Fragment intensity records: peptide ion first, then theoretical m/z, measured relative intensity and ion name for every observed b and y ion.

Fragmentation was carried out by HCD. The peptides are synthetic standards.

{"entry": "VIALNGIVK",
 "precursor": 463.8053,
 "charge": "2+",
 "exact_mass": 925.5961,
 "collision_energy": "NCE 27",
 "peaks": [[147.113, 10, "y1"], [213.160, 28, "b2"], [284.197, 6, "b3"], [414.271, 3, "y8²⁺"], [530.330, 8, "y5"], [643.414, 11, "y6"], [714.451, 100, "y7"], [827.535, 10, "y8"]]}

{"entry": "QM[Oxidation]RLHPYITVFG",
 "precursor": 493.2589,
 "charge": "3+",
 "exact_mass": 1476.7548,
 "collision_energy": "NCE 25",
 "peaks": [[223.108, 86, "y2"], [341.676, 1, "b5²⁺"], [390.203, 2, "b6²⁺"], [471.734, 27, "b7²⁺"], [528.276, 48, "b8²⁺"], [545.286, 2, "b4"], [578.800, 100, "b9²⁺"], [628.334, 59, "b10²⁺"], [682.345, 28, "b5"], [701.869, 5, "b11²⁺"], [942.461, 1, "b7"], [1055.546, 1, "b8"]]}

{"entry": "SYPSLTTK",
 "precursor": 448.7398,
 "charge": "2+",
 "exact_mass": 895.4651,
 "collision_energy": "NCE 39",
 "peaks": [[147.113, 75, "y1"], [248.160, 69, "y2"], [251.103, 15, "b2"], [323.692, 34, "y6²⁺"], [349.208, 94, "y3"], [462.292, 36, "y4"], [548.271, 17, "b5"], [549.324, 100, "y5"], [646.377, 82, "y6"]]}

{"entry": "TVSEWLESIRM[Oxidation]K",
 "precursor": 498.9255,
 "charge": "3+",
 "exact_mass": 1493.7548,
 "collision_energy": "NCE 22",
 "peaks": [[201.123, 12, "b2"], [288.155, 1, "b3"], [446.750, 1, "y7²⁺"], [539.789, 4, "y8²⁺"], [604.311, 3, "y9²⁺"], [647.827, 100, "y10²⁺"], [650.365, 1, "y5"], [697.361, 4, "y11²⁺"], [779.408, 1, "y6"], [892.492, 1, "y7"]]}

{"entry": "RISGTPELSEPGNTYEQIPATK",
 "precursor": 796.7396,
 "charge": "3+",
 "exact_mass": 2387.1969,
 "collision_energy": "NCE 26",
 "peaks": [[147.113, 3, "y1"], [248.160, 5, "y2"], [270.192, 1, "b2"], [306.677, 1, "b6²⁺"], [319.198, 3, "y3"], [357.224, 1, "b3"], [371.198, 6, "b7²⁺"], [414.246, 1, "b4"], [416.250, 79, "y4"], [427.740, 10, "b8²⁺"], [471.256, 7, "b9²⁺"], [475.253, 1, "y8²⁺"], [515.294, 20, "b5"], [525.777, 1, "y9²⁺"], [529.334, 6, "y5"], [535.777, 3, "b10²⁺"], [582.798, 1, "y10²⁺"], [584.304, 1, "b11²⁺"], [657.393, 7, "y6"], [659.836, 100, "y12²⁺"], [669.836, 1, "b13²⁺"], [720.360, 7, "b14²⁺"], [724.357, 2, "y13²⁺"], [741.389, 38, "b7"], [767.873, 1, "y14²⁺"], [786.436, 14, "y7"], [801.892, 2, "b15²⁺"], [854.473, 22, "b8"], [866.413, 2, "b16²⁺"], [930.442, 4, "b17²⁺"], [937.463, 2, "y17²⁺"], [941.505, 15, "b9"], [949.499, 16, "y8"], [986.984, 8, "b18²⁺"], [987.986, 4, "y18²⁺"], [1035.510, 1, "b19²⁺"], [1050.547, 8, "y9"], [1070.548, 93, "b10"], [1164.589, 4, "y10"], [1221.611, 6, "y11"], [1224.622, 2, "b12"], [1318.664, 44, "y12"], [1338.665, 3, "b13"], [1439.713, 2, "b14"], [1447.706, 1, "y13"], [1534.738, 2, "y14"], [1602.776, 1, "b15"], [1731.818, 1, "b16"]]}

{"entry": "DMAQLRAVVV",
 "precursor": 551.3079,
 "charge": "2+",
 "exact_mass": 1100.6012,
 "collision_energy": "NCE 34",
 "peaks": [[118.086, 58, "y1"], [217.155, 100, "y2"], [247.075, 87, "b2"], [316.223, 1, "y3"], [318.112, 22, "b3"], [358.181, 23, "b6²⁺"], [393.700, 28, "b7²⁺"], [443.234, 6, "b8²⁺"], [446.170, 7, "b4"], [492.768, 1, "b9²⁺"], [543.361, 20, "y5"], [559.254, 2, "b5"], [656.445, 31, "y6"], [715.356, 14, "b6"], [784.504, 32, "y7"], [786.393, 48, "b7"], [855.541, 56, "y8"], [885.461, 80, "b8"], [984.530, 25, "b9"]]}

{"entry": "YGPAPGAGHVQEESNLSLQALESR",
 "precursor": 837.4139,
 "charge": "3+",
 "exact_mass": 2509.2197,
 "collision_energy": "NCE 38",
 "peaks": [[175.119, 37, "y1"], [221.092, 23, "b2"], [262.151, 76, "y2"], [318.145, 64, "b3"], [389.182, 17, "b4"], [391.194, 25, "y3"], [504.278, 33, "y4"], [518.254, 2, "b11²⁺"], [575.315, 72, "y5"], [614.293, 3, "b7"], [703.373, 59, "y6"], [802.400, 2, "y14²⁺"], [808.374, 10, "b9"], [816.457, 47, "y7"], [903.489, 100, "y8"], [907.442, 3, "b10"], [920.463, 5, "y16²⁺"], [1013.003, 3, "y19²⁺"], [1016.573, 24, "y9"], [1035.501, 4, "b11"], [1061.530, 17, "y20²⁺"], [1130.616, 15, "y10"], [1217.648, 26, "y11"], [1346.691, 19, "y12"], [1475.734, 17, "y13"], [1603.792, 24, "y14"], [1702.861, 15, "y15"]]}

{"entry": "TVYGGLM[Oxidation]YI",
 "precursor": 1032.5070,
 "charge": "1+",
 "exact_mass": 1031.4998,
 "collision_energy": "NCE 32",
 "peaks": [[201.123, 27, "b2"], [295.165, 22, "y2"], [364.187, 5, "b3"], [421.208, 5, "b4"], [442.201, 100, "y3"], [478.230, 21, "b5"], [555.285, 18, "y4"], [591.314, 29, "b6"], [612.306, 5, "y5"], [669.328, 11, "y6"], [738.349, 20, "b7"], [832.391, 30, "y7"]]}

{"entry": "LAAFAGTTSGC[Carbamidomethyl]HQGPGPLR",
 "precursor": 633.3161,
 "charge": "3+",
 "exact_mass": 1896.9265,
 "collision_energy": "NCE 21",
 "peaks": [[175.119, 2, "y1"], [185.128, 47, "b2"], [256.166, 27, "b3"], [403.234, 14, "b4"], [442.277, 1, "y4"], [474.271, 16, "b5"], [511.253, 1, "y9²⁺"], [531.293, 2, "b6"], [539.330, 1, "y5"], [539.764, 6, "y10²⁺"], [583.280, 8, "y11²⁺"], [596.352, 2, "y6"], [632.340, 2, "b7"], [680.309, 1, "b14²⁺"], [684.328, 13, "y13²⁺"], [712.839, 100, "y14²⁺"], [724.410, 1, "y7"], [733.388, 1, "b8"], [748.357, 97, "y15²⁺"], [821.891, 56, "y16²⁺"], [857.410, 93, "y17²⁺"], [861.469, 1, "y8"], [892.928, 21, "y18²⁺"], [1078.521, 1, "y10"]]}

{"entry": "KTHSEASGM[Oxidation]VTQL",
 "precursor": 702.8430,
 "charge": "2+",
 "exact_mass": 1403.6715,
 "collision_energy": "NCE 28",
 "peaks": [[132.102, 2, "y1"], [230.150, 5, "b2"], [260.160, 47, "y2"], [361.208, 39, "y3"], [367.209, 13, "b3"], [399.691, 3, "b8²⁺"], [454.241, 4, "b4"], [460.277, 5, "y4"], [473.208, 45, "b9²⁺"], [522.743, 48, "b10²⁺"], [573.266, 59, "b11²⁺"], [583.283, 13, "b5"], [588.272, 2, "y11²⁺"], [637.296, 100, "b12²⁺"], [654.321, 16, "b6"], [664.333, 3, "y6"], [741.353, 9, "b7"], [751.365, 3, "y7"], [798.374, 6, "b8"], [822.403, 3, "y8"], [945.409, 28, "b9"], [1038.477, 3, "y10"], [1044.478, 54, "b10"], [1145.526, 41, "b11"], [1175.536, 3, "y11"], [1273.584, 2, "b12"]]}

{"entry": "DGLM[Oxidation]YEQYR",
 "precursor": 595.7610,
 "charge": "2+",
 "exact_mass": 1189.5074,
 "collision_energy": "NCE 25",
 "peaks": [[173.056, 3, "b2"], [175.119, 9, "y1"], [286.140, 33, "b3"], [338.182, 15, "y2"], [433.175, 31, "b4"], [453.195, 35, "y6²⁺"], [466.241, 21, "y3"], [509.737, 21, "y7²⁺"], [538.247, 5, "y8²⁺"], [595.283, 42, "y4"], [725.281, 3, "b6"], [758.347, 100, "y5"], [853.340, 2, "b7"], [905.382, 59, "y6"], [1016.403, 1, "b8"], [1018.466, 1, "y7"]]}

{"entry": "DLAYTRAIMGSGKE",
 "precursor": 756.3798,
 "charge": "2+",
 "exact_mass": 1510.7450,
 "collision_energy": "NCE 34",
 "peaks": [[148.060, 43, "y1"], [229.118, 100, "b2"], [276.155, 38, "y2"], [300.155, 44, "b3"], [333.177, 23, "y3"], [420.209, 13, "y4"], [463.219, 5, "b4"], [477.230, 27, "y5"], [564.266, 4, "b5"], [606.806, 6, "y11²⁺"], [608.271, 23, "y6"], [642.324, 18, "y12²⁺"], [698.866, 11, "y13²⁺"], [720.367, 17, "b6"], [721.355, 7, "y7"], [791.405, 15, "b7"], [792.392, 6, "y8"], [904.489, 27, "b8"], [948.493, 6, "y9"], [1035.529, 31, "b9"], [1049.541, 19, "y10"], [1092.551, 18, "b10"], [1179.583, 21, "b11"], [1212.604, 17, "y11"], [1236.604, 31, "b12"], [1283.641, 17, "y12"]]}

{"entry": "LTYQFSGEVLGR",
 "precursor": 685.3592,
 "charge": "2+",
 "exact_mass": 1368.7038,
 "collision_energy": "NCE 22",
 "peaks": [[175.119, 4, "y1"], [215.139, 30, "b2"], [232.140, 31, "y2"], [345.224, 20, "y3"], [378.202, 5, "b3"], [432.732, 1, "y8²⁺"], [444.293, 13, "y4"], [496.762, 11, "y9²⁺"], [506.261, 30, "b4"], [573.336, 6, "y5"], [578.293, 100, "y10²⁺"], [628.817, 16, "y11²⁺"], [630.357, 38, "y6"], [653.329, 19, "b5"], [717.389, 83, "y7"], [740.361, 7, "b6"], [864.457, 90, "y8"], [926.425, 4, "b8"], [992.516, 32, "y9"], [1025.494, 5, "b9"], [1138.578, 7, "b10"], [1155.579, 25, "y10"], [1195.599, 1, "b11"], [1256.627, 3, "y11"]]}

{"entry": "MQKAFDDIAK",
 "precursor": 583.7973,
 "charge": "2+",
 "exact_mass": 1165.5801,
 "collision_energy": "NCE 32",
 "peaks": [[147.113, 48, "y1"], [218.150, 36, "y2"], [260.106, 62, "b2"], [331.234, 20, "y3"], [388.201, 5, "b3"], [418.684, 3, "b7²⁺"], [446.261, 21, "y4"], [454.248, 29, "y8²⁺"], [459.238, 20, "b4"], [518.277, 9, "y9²⁺"], [561.288, 16, "y5"], [606.307, 3, "b5"], [708.356, 44, "y6"], [721.334, 5, "b6"], [779.393, 92, "y7"], [836.361, 12, "b7"], [907.488, 100, "y8"], [949.445, 4, "b8"], [1035.547, 6, "y9"]]}